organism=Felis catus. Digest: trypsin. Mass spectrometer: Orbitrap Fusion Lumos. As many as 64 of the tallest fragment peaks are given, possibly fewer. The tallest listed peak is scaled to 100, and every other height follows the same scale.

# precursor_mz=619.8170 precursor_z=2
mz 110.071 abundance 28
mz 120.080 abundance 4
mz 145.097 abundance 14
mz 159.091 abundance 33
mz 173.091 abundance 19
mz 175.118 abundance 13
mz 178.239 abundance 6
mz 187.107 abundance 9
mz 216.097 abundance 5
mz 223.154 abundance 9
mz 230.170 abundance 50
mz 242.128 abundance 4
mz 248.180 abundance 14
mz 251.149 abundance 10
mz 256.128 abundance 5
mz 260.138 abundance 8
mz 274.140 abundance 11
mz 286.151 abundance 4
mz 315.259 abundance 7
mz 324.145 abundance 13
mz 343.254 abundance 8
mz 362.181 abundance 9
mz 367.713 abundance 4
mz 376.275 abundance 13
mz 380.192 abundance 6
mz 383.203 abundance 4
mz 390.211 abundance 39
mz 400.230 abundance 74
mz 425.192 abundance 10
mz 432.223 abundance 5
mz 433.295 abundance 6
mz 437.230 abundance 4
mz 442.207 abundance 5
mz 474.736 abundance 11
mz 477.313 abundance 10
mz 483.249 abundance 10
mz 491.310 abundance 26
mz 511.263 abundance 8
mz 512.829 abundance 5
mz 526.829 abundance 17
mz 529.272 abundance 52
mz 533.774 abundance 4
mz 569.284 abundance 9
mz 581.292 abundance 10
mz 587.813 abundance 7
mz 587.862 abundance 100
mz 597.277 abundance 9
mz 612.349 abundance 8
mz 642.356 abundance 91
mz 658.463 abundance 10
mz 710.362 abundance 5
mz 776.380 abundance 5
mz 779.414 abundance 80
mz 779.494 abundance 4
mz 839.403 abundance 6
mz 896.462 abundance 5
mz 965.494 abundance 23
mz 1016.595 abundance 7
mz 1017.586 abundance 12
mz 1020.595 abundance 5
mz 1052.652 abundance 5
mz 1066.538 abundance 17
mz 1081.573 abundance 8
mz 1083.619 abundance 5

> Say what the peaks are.
| m/z | ion |
|---|---|
| 175.12 | y1 +R |
| 400.23 | y4 +PAG |
| 529.27 | y5 +E |
| 642.36 | y6 +L |
| 779.41 | y7 +H |
| 390.21 | y7²⁺ |
| 965.49 | y8 +W |
| 483.25 | y8²⁺ |
| 1066.54 | y9 +T |
| 533.77 | y9²⁺ |
| 173.09 | b2 +TA |
| 274.14 | b3 +T |
| 597.28 | b5 +WH |
| 710.36 | b6 +L |
| 839.40 | b7 +E |
| 286.15 | y3-NH3 |
| 383.20 | y4-NH3 |
| 511.26 | y5-H2O |
| 474.74 | y8-NH3²⁺ |
| 256.13 | b3-H2O |
| 442.21 | b4-H2O |
| 145.10 | a2 |
| 569.28 | a5 |
| 223.15 | internal HL-CO |
| 251.15 | internal HL |
| 324.15 | internal WH |
| 362.18 | internal HLE-H2O |
| 380.19 | internal HLE |
| 425.19 | internal TWH |
| 437.23 | internal WHL |
| 110.07 | immonium H |
| 159.09 | immonium W |

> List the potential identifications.
TATWHLEPAGR
Est. probability: 99%

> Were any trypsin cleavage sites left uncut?
No missed sites.

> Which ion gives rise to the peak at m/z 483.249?
The ion at m/z 483.249 is y8²⁺, corresponding to the last 8 residues (WHLEPAGR), charge 2+.

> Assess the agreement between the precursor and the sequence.
The theoretical value, m/z 619.8175, yields a relative error of -0.7 ppm.